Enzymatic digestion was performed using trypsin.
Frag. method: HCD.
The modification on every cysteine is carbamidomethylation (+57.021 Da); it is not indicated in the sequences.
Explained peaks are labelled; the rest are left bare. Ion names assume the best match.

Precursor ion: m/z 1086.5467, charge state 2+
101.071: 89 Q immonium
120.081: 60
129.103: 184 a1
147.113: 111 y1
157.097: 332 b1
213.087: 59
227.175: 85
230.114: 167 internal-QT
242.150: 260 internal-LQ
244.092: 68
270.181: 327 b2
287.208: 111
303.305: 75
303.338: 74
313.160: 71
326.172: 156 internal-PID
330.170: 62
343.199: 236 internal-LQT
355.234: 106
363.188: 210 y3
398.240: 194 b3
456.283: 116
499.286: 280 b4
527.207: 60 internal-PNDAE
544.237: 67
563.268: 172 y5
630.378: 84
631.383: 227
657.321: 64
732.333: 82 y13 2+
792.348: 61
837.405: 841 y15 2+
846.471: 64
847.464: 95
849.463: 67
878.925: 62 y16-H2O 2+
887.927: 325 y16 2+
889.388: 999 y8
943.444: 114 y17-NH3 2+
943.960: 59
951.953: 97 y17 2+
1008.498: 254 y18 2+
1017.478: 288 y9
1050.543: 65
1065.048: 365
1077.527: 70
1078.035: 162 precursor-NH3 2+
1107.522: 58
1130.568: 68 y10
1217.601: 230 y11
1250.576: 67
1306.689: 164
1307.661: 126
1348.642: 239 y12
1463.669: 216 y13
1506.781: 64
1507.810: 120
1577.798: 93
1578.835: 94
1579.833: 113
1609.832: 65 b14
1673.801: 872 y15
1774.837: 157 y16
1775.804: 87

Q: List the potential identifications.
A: (+43.01)-LLQTPIDMSLKPNDAESEK (0.85)